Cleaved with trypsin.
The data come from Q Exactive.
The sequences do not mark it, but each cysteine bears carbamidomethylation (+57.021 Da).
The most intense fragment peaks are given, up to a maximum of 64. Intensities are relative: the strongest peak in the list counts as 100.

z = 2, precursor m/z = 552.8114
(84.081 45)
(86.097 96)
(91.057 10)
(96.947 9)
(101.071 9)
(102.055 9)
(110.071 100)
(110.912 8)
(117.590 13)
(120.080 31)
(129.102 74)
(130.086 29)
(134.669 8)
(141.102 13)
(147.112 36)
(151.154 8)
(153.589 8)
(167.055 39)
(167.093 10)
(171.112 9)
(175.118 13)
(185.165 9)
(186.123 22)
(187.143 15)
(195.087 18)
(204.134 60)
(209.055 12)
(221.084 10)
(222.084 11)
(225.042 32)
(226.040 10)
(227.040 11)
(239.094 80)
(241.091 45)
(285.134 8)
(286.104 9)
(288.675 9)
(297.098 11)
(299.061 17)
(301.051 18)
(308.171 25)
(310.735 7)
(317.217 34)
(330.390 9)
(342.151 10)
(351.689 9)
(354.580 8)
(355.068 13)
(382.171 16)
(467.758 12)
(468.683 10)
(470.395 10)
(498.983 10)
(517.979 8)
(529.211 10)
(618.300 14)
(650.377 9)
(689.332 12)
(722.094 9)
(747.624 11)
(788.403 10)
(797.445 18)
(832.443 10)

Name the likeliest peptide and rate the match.
LGHFYAVLGK, probability 99%

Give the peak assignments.
147.112 y1
204.134 y2
317.217 y3
650.377 y6
797.445 y7
467.758 y8++
171.112 b2
308.171 b3
618.300 b5
689.332 b6
788.403 b7
129.102 y1-H2O
130.086 y1-NH3
186.123 y2-H2O
342.151 int(GHF)
382.171 int(FYA)
84.081 imm. K-NH3
86.097 imm. L/I
110.071 imm. H
120.080 imm. F